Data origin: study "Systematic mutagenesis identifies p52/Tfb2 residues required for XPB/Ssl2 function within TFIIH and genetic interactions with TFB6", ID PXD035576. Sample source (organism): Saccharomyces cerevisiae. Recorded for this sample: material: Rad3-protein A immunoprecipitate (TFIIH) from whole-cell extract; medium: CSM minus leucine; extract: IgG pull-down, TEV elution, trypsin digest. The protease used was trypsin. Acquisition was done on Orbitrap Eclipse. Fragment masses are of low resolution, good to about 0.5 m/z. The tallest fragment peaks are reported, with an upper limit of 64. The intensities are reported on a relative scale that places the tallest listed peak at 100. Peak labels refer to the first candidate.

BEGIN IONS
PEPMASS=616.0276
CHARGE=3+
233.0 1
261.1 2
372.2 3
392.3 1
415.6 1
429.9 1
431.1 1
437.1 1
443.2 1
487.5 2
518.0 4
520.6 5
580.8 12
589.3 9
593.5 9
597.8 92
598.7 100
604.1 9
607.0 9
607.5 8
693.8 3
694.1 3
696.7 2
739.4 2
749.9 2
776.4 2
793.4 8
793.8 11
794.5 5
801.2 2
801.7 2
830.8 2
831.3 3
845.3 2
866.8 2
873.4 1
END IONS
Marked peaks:
693.8  y13 2+
793.8  y15 2+
Ranking:
  LFSLVSKPTPTNLLTSK, fairly confident
Modifications: none | Error: -0.1 ppm | Share of listed intensity explained: 4% | Bonds covered: 2 of 16 | From protein: Autophagy-related protein 11 (ATG11, Q12527) | Protein positions: 98-114